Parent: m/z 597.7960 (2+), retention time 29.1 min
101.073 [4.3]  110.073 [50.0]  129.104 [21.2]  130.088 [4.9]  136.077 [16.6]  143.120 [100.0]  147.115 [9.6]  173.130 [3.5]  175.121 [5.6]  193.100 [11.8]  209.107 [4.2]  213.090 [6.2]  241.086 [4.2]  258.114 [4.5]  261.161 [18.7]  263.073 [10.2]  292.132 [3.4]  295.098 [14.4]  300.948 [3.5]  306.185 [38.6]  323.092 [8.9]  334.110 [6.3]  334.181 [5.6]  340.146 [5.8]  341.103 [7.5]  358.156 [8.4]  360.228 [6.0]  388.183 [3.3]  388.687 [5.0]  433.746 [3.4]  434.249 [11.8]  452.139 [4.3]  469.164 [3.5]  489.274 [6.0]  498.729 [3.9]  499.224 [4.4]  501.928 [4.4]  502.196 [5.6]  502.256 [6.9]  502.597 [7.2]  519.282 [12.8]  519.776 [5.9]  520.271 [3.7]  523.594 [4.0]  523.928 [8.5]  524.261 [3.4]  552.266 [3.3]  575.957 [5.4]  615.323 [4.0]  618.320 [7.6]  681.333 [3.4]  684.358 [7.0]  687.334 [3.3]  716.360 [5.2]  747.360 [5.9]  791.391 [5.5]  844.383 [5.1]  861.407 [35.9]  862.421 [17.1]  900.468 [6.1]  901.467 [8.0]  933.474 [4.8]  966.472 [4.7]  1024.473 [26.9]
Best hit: (cam)-IYNEEEVNK, 0.80
Measured neutral mass: 1193.577 Da
Peaks accounted for:
* 129.104 = y1-H2O
* 130.088 = y1-NH3
* 136.077 = imm Y
* 143.120 = a1
* 147.115 = y1
* 261.161 = y2
* 306.185 = a2
* 334.181 = b2
* 360.228 = y3
* 489.274 = y4
* 618.320 = y5
* 747.360 = y6
* 844.383 = y7-NH3
* 861.407 = y7
* 1024.473 = y8

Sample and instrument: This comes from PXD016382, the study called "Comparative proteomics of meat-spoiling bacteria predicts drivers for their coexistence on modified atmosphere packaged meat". Conditions of this sample: material: bacterial cells; medium: meat simulation medium; time: exponential growth phase. Protease used: trypsin. The fragmentation method was HCD, and the measurements were made on Q Exactive HF-X.